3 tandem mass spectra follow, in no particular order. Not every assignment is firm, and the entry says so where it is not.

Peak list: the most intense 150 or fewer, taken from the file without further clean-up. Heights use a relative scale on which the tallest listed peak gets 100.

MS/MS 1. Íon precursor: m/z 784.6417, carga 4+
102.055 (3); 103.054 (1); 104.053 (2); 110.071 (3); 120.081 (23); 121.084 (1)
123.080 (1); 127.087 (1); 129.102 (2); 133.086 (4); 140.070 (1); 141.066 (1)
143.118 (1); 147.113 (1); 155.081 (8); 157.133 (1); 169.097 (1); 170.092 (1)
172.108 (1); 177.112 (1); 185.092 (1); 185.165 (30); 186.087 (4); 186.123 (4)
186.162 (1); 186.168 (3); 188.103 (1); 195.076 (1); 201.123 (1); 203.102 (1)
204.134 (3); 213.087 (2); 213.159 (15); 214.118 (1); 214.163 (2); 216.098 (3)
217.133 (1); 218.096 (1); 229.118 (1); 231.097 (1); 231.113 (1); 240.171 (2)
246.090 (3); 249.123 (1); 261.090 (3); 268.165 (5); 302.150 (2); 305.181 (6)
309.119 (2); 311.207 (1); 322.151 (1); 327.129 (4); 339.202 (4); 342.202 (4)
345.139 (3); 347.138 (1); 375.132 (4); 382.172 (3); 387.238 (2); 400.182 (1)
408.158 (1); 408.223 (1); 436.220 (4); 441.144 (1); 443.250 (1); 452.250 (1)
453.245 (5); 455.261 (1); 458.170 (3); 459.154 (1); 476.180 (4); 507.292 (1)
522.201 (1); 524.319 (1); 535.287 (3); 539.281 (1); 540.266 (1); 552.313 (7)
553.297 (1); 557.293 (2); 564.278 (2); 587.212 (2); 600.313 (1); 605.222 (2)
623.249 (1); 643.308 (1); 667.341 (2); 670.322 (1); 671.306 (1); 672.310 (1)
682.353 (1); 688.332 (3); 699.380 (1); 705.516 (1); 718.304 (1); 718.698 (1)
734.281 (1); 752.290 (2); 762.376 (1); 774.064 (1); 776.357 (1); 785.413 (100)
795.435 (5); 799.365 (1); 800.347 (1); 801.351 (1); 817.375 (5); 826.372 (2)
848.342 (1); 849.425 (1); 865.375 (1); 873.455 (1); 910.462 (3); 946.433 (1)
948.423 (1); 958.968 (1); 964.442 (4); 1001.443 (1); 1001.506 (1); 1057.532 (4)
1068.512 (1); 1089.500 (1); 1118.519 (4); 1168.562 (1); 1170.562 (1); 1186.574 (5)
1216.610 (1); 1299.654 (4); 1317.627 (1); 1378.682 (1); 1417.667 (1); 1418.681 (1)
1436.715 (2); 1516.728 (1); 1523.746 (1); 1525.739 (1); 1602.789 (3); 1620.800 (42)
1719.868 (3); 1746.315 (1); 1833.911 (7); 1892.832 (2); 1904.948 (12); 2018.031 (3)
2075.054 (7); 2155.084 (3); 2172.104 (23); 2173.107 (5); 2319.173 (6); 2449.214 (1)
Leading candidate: LVETNMEFPGLANVPSHLEFDKNTFTGK (prob. 0.99)
Elemental formula: C141H215N35O44S
Calculated mass: 3134.5383 Da
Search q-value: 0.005
Marked peaks: 102.055 [imm(E)] | 104.053 [imm(M)] | 110.071 [imm(H)] | 120.081 [imm(F)] | 121.084 [imm(F) isotope] | 127.087 [internal PG-CO] | 129.102 [y1-H2O+] | 147.113 [y1+] | 155.081 [internal PG] | 185.092 [internal PS] | 185.165 [a2+] | 186.087 [internal AN] | 186.123 [y2-H2O+] | 188.103 [internal TN-CO] | 201.123 [internal VE-CO] | 203.102 [internal ET-CO] | 204.134 [y2+] | 213.087 [internal ET-H2O] | 213.159 [b2+] | 214.118 [internal NV] | 214.163 [b2+ isotope] | 216.098 [internal TN] | 218.096 [internal NM-CO] | 229.118 [internal VE] | 231.097 [internal ET] | 231.113 [internal TF-H2O] | 246.090 [internal NM] | 249.123 [internal TF] | 261.090 [internal ME] | 268.165 [internal PGL] | 302.150 [internal FPG] | 305.181 [y3+] | 322.151 [internal PSH] | 327.129 [internal ETN-H2O] | 339.202 [internal PGLA] | 342.202 [b3+] | 345.139 [internal ETN] | 347.138 [internal TNM] | 375.132 [internal NME] | 408.158 [internal MEF] | 443.250 [b4+] | 452.250 [y4+] | 453.245 [internal PGLAN] | 476.180 [internal ETNM] | 522.201 [internal NMEF] | 535.287 [y5-H2O+] | 539.281 [b5-H2O+] | 540.266 [b5-NH3+] | 552.313 [internal PGLANV] | 553.297 [y5+] | 557.293 [b5+] | 564.278 [internal PSHLE] | 667.341 [y6+] | 670.322 [b6-H2O+] | 671.306 [b6-NH3+] | 688.332 [b6+] | 762.376 [y13++] | 795.435 [y7+] | 799.365 [b7-H2O+] | 800.347 [b7-NH3+] | 817.375 [b7+] | 910.462 [y8+] | 946.433 [b8-H2O+] | 964.442 [b8+] | 1057.532 [y9+] | 1118.519 [b10+] | 1168.562 [y10-H2O+] | 1186.574 [y10+] | 1299.654 [y11+] | 1436.715 [y12+] | 1523.746 [y13+] | 1602.789 [y14-H2O+] | 1620.800 [y14+] | 1719.868 [y15+] | 1833.911 [y16+] | 1904.948 [y17+] | 2018.031 [y18+] | 2075.054 [y19+] | 2155.084 [y20-NH3+] | 2172.104 [y20+] | 2173.107 [y20+ isotope] | 2319.173 [y21+]

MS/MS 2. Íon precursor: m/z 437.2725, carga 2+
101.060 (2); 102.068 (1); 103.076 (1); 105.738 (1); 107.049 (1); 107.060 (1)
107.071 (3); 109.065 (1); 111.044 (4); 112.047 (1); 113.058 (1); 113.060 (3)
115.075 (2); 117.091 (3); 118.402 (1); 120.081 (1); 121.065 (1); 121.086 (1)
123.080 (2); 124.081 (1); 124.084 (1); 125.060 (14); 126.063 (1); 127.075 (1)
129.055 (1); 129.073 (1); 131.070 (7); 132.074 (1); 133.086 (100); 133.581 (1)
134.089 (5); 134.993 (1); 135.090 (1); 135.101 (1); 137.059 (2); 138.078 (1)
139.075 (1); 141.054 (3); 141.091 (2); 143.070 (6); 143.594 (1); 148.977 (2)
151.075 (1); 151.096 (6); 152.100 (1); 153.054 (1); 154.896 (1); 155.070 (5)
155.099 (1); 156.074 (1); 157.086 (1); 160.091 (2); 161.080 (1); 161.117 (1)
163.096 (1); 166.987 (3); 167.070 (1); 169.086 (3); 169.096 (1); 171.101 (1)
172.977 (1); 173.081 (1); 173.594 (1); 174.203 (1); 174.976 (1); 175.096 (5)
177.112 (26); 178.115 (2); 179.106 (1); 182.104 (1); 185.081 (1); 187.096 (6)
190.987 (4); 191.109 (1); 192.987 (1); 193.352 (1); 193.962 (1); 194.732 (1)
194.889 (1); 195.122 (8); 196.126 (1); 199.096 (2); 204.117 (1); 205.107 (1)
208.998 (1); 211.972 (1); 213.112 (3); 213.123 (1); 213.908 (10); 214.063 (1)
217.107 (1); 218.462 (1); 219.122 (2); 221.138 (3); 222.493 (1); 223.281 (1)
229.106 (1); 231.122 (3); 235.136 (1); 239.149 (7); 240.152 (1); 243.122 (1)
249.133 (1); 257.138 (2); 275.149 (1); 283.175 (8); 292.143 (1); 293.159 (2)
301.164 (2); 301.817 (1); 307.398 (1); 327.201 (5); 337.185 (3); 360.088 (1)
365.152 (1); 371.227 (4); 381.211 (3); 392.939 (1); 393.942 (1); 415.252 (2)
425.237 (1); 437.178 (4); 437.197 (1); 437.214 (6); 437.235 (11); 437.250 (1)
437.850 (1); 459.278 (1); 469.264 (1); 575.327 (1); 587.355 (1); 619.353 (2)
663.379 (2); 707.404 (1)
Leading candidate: not identified

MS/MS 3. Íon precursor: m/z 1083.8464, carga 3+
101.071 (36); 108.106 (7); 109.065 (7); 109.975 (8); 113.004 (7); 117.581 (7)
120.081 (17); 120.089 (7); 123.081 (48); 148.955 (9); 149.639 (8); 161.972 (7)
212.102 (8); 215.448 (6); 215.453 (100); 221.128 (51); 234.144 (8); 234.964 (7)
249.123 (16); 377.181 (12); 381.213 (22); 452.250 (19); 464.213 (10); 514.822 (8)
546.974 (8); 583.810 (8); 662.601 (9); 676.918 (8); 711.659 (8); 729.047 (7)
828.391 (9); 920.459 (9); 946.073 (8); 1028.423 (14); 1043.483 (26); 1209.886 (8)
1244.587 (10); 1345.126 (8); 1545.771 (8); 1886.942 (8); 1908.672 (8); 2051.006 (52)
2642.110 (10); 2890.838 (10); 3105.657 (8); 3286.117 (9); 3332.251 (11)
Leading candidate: TFQSVEAYASDPNPEKLDTINTSM(ox)AAAFSK (prob. 0.90)
Elemental formula: C141H217N35O51S
Calculated mass: 3248.5183 Da
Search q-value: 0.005
Marked peaks: 101.071 [imm(Q)] | 109.065 [y2-NH3++] | 120.081 [imm(F)] | 221.128 [a2+] | 234.144 [y2+] | 249.123 [b2+] | 377.181 [b3+] | 381.213 [y3+] | 452.250 [y4+] | 464.213 [b4+] | 828.391 [y8+] | 920.459 [y17++] | 1043.483 [y10+] | 2051.006 [y19+]

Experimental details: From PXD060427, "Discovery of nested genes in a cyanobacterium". The sample comes from Synechocystis sp. PCC 6803. Proteolytic enzyme: trypsin. MS instrument: Q Exactive HF. Fragments with a clear isotope pattern were recalculated as singly charged ions.